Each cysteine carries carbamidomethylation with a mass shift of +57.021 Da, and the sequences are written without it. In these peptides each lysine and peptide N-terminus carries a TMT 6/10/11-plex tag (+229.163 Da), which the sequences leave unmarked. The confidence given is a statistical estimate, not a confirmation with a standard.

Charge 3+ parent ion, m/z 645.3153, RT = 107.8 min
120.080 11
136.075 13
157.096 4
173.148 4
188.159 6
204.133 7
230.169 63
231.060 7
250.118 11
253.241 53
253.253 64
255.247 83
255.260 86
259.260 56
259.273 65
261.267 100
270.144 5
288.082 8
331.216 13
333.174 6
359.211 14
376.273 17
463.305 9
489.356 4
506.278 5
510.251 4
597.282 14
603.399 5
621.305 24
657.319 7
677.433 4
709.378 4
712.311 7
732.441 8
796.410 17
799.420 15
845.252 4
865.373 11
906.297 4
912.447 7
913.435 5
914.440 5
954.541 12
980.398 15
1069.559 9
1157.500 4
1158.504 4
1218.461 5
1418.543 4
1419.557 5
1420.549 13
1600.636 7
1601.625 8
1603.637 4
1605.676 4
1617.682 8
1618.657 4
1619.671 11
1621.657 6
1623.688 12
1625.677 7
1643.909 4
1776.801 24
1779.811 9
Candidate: none found

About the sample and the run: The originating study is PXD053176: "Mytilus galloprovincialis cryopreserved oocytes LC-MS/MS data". In terms of species, the sample is from Mytilus galloprovincialis. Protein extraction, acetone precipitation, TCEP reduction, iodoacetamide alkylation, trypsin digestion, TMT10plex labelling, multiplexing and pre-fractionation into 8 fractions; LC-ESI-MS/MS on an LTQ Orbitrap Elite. Sample details: material: oocytes; multiplexed conditions: seawater control, DMSO 1.5 M, ethylene glycol 1.5 M, each cryoprotectant with flash freezing or monitored slow freezing; fraction: 1. Proteolytic enzyme: trypsin. The data come from LTQ Orbitrap Elite.